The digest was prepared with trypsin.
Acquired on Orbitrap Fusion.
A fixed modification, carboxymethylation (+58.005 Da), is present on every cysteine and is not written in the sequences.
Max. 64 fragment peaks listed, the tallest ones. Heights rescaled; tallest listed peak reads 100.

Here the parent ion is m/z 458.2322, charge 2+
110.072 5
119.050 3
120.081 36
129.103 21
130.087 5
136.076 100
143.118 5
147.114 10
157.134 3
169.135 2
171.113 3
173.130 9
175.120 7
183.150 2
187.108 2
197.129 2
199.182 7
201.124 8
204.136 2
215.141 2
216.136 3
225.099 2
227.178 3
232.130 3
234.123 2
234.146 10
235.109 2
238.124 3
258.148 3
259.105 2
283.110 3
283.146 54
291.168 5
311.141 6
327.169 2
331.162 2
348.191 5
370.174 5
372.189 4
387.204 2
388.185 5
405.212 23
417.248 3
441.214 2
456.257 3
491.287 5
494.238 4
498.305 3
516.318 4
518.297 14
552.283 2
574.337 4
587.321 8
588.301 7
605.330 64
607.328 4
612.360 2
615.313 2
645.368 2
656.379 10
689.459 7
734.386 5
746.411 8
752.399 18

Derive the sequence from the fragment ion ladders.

The 2+ precursor at m/z 458.2322 corresponds to a neutral mass of 914.450 Da.

From the C-terminus, the y series, with water plus one proton (19.018) as its origin:
y1 147.114: +128.096 = K
y2 234.146: +87.032 = S
y3 348.191: +114.045 = N
y4 405.212: +57.021 = G
y5 518.297: +113.085 = L/I
y6 605.330: +87.033 = S
y7 752.399: +147.069 = F
Remainder from the last y ion to MH+: 163.06 = Y

Spectrum assigned to YFSLGNSK (calc. 914.450 Da). These steps cannot tell L from I.

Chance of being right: 0.99
Peak identities:
- 120.081: immonium F
- 129.103: y(1)-H2O
- 130.087: y(1)-NH3
- 136.076: immonium Y
- 143.118: internal LG-CO
- 147.114: y(1)
- 171.113: internal LG
- 173.130: internal SL-CO
- 201.124: internal SL
- 216.136: y(2)-H2O
- 234.146: y(2)
- 235.109: internal FS
- 258.148: internal SLG
- 259.105: internal GNS
- 283.146: a(2)
- 311.141: b(2)
- 331.162: y(3)-NH3
- 348.191: y(3)
- 372.189: internal SLGN
- 387.204: y(4)-H2O
- 388.185: y(4)-NH3
- 405.212: y(4)
- 518.297: y(5)
- 587.321: y(6)-H2O
- 588.301: y(6)-NH3
- 605.330: y(6)
- 734.386: y(7)-H2O
- 752.399: y(7)